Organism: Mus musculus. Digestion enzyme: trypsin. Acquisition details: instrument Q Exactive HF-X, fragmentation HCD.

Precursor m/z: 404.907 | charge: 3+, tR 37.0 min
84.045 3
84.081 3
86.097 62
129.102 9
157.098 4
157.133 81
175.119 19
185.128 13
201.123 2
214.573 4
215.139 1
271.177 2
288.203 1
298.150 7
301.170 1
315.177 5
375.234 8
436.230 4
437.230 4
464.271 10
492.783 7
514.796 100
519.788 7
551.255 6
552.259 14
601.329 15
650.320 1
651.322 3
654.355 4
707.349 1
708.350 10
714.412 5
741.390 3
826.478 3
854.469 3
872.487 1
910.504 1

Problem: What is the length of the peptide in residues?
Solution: Residues: 11.

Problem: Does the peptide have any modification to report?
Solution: No, none to report.

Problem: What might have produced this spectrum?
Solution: AITGRIPESLR (prob. 0.99)

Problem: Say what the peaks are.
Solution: 84.05 = immonium E-H2O, 86.10 = immonium L/I, 157.13 = a2, 175.12 = y1, 185.13 = b2, 201.12 = SL internal, 215.14 = IT internal, 271.18 = y2-NH3, 288.20 = y2, 301.17 = y5++, 315.18 = TGR internal, 375.23 = y3, 464.27 = y8++, 514.80 = y9++, 601.33 = y5, 714.41 = y6, 910.50 = y8-NH3

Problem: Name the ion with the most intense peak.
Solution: The peak at m/z 514.796 is assigned to y9++, which represents the last 9 residues (TGRIPESLR), charge 2+.

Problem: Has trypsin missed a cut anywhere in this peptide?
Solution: 1, namely after R5.

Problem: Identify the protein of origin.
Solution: C-terminal-binding protein 2 (Ctbp2, P56546), residues 344 to 354.

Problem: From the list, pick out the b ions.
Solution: b2.